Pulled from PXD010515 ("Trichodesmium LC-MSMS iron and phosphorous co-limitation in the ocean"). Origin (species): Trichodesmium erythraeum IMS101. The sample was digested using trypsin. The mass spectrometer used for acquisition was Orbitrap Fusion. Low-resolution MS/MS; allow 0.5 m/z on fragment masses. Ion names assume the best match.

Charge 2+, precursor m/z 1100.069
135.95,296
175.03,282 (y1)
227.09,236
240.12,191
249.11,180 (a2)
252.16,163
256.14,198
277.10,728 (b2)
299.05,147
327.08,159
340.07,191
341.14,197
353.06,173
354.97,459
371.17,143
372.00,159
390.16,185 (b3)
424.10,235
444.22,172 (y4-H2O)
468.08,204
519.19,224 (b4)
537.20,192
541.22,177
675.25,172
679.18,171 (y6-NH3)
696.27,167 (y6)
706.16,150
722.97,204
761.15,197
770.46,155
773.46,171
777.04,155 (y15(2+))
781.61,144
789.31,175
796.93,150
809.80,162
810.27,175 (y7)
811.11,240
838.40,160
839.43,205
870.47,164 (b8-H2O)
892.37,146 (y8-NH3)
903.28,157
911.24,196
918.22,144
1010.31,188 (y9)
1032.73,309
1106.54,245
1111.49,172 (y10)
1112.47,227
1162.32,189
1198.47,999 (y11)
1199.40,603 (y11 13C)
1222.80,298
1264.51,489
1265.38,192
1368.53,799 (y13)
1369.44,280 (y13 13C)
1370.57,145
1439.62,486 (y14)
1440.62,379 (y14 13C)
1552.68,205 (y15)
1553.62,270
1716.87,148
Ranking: {"YLLEQLAGISTTVNYASEAR": "confident, 99%"}
Mods: none | Chemical formula: C97H155N25O33 | Calculated mass: 2198.1219 Da | Intensity explained: 44% | Bond coverage: 12 of 19 | Observed mass: 2198.123 Da